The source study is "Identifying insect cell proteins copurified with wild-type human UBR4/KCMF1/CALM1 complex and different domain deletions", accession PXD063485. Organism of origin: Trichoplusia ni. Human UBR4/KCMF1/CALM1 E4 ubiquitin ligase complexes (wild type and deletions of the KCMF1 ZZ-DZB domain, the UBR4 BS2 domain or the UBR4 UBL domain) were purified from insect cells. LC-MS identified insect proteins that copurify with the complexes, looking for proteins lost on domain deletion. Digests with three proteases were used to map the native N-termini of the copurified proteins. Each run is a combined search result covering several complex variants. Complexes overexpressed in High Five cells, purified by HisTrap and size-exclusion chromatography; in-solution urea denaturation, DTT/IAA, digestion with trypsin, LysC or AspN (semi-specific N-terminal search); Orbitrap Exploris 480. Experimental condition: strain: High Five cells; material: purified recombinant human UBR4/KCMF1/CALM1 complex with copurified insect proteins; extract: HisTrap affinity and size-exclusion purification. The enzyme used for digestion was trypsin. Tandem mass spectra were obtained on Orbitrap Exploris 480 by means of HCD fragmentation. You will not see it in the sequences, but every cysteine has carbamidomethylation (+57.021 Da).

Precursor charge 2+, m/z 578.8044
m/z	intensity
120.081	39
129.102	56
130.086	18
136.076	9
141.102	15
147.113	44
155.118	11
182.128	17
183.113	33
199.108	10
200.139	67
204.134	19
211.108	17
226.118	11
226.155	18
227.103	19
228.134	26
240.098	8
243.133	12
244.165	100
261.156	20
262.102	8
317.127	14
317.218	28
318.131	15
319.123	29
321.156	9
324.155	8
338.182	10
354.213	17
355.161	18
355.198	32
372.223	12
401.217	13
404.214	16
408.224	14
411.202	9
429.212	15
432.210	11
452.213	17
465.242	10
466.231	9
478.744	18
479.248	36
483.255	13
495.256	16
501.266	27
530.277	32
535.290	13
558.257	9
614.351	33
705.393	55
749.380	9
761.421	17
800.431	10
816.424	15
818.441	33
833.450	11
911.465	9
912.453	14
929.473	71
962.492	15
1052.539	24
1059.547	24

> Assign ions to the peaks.
129.102 -> y1-H2O | 705.393 -> y7 | 147.113 -> y1 | 120.081 -> imm. F | 530.277 -> y10++ | 1059.547 -> y10 | 261.156 -> y3 | 204.134 -> y2 | 130.086 -> y1-NH3 | 355.161 -> int. PEQ | 452.213 -> b4 | 495.256 -> y5 | 962.492 -> y9 | 816.424 -> y8-NH3 | 408.224 -> y4 | 833.450 -> y8 | 749.380 -> b7 | 324.155 -> b3

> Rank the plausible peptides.
PPEQPLSFGGK
Confidence: 0.99